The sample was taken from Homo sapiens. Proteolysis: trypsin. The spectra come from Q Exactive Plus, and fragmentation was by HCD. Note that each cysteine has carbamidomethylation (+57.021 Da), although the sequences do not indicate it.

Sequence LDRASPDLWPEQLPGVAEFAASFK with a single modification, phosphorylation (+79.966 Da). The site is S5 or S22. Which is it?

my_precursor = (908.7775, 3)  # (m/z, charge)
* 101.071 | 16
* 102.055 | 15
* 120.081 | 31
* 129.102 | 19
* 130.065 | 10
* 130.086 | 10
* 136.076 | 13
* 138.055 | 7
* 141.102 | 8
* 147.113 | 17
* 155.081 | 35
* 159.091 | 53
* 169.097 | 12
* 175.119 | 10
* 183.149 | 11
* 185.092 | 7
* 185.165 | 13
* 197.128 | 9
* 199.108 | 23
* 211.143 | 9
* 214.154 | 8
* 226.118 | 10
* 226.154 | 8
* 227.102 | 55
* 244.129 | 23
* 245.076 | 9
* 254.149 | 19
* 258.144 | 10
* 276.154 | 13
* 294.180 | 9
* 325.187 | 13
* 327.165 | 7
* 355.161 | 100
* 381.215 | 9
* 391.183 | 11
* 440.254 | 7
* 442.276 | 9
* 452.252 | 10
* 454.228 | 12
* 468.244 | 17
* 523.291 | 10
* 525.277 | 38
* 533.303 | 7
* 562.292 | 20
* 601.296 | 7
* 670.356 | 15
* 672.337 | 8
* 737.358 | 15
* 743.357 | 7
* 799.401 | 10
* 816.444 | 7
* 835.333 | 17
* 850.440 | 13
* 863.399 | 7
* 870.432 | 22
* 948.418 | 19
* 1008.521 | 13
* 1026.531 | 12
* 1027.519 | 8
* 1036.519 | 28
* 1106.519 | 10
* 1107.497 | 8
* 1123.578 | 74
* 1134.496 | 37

Judged by y11 2+ at 562.292, y8 at 870.432 and b9 at 1134.496, the fit is to S5 and not to S22. The modification is located at S5, i.e. LDRAS(+79.97)PDLWPEQLPGVAEFAASFK.

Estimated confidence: near certain
Annotated peaks: 101.071 -> imm Q; 102.055 -> imm E; 120.081 -> imm F; 129.102 -> y1-H2O; 130.086 -> y1-NH3; 147.113 -> y1; 155.081 -> PG internal; 159.091 -> imm W; 183.149 -> LP-CO internal; 199.108 -> PE-CO internal; 211.143 -> LP internal; 227.102 -> PE internal; 254.149 -> PGV internal; 294.180 -> y2; 325.187 -> PGVA internal; 327.165 -> y6-NH3 2+; 355.161 -> PEQ internal; 381.215 -> y3; 452.252 -> y4; 454.228 -> PGVAE internal; 468.244 -> PEQL internal; 523.291 -> y5; 525.277 -> b5-H3PO4; 562.292 -> y11 2+; 601.296 -> PGVAEF internal; 670.356 -> y6; 737.358 -> b7-H3PO4; 799.401 -> y7; 835.333 -> b7; 850.440 -> b8-H3PO4; 870.432 -> y8; 948.418 -> b8; 1008.521 -> y10-H2O; 1026.531 -> y10; 1036.519 -> b9-H3PO4; 1123.578 -> y11; 1134.496 -> b9